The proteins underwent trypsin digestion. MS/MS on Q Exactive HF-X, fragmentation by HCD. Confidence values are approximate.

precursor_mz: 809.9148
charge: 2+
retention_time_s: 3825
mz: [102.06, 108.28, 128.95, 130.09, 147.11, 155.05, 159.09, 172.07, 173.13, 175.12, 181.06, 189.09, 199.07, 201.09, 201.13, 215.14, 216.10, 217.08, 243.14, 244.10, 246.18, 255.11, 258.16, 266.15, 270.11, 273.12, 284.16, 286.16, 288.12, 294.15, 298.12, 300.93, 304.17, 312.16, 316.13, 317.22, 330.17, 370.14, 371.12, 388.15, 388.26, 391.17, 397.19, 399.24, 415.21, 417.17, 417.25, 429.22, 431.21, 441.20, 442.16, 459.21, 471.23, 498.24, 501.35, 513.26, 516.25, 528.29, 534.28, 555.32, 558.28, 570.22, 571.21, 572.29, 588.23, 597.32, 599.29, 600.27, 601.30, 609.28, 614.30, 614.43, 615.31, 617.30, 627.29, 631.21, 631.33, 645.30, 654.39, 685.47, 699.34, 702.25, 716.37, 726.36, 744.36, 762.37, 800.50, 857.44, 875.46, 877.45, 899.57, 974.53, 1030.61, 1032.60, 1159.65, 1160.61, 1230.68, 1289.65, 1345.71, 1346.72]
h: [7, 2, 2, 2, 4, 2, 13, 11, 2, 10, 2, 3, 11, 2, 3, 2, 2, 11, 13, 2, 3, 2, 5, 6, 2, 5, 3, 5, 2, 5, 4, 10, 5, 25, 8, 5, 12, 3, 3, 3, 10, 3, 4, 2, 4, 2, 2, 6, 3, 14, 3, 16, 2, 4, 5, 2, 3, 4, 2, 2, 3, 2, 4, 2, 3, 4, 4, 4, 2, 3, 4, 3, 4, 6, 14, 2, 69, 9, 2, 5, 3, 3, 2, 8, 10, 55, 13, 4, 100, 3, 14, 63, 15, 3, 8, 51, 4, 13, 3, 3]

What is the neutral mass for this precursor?
By the relation M = (m/z − 1.00728) × 2, M is 1617.815 Da.

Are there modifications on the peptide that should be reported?
No modification to report.

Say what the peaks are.
175.12 -> y1, 304.17 -> y2, 534.28 -> y4, 631.33 -> y5, 762.37 -> y6, 875.46 -> y7, 974.53 -> y8, 1160.61 -> y9, 1289.65 -> y10, 217.08 -> b2, 330.17 -> b3, 459.21 -> b4, 645.30 -> b5, 744.36 -> b6, 614.30 -> y5-NH3, 572.29 -> y9-NH3²⁺, 199.07 -> b2-H2O, 312.16 -> b3-H2O, 441.20 -> b4-H2O, 627.29 -> b5-H2O, 726.36 -> b6-H2O, 102.06 -> a1, 189.09 -> a2, 617.30 -> a5, 716.37 -> a6, 173.13 -> int. SL-CO, 201.13 -> int. SL, 215.14 -> int. LE-CO, 243.14 -> int. LE, 258.16 -> int. WV-CO, 286.16 -> int. WV, 298.12 -> int. EW-H2O, 316.13 -> int. EW, 397.19 -> int. EWV-H2O, 399.24 -> int. WVL, 415.21 -> int. EWV, 429.22 -> int. LEW, 516.25 -> int. SLEW, 528.29 -> int. LEWV, 159.09 -> W immonium

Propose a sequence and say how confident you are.
1. ESLEWVLMPMVER (very high, 99%)
Looks chimeric with: GNTDAEMVDALIAAVK [z=2] - 147.11 -> y1, 172.07 -> b2, 246.18 -> y2, 273.12 -> b3, 317.22 -> y3, 388.15 -> b4, 388.26 -> y4, 501.35 -> y5, 588.23 -> b6, 614.43 -> y6, 685.47 -> y7, 800.50 -> y8, 899.57 -> y9, 1030.61 -> y10, 1159.65 -> y11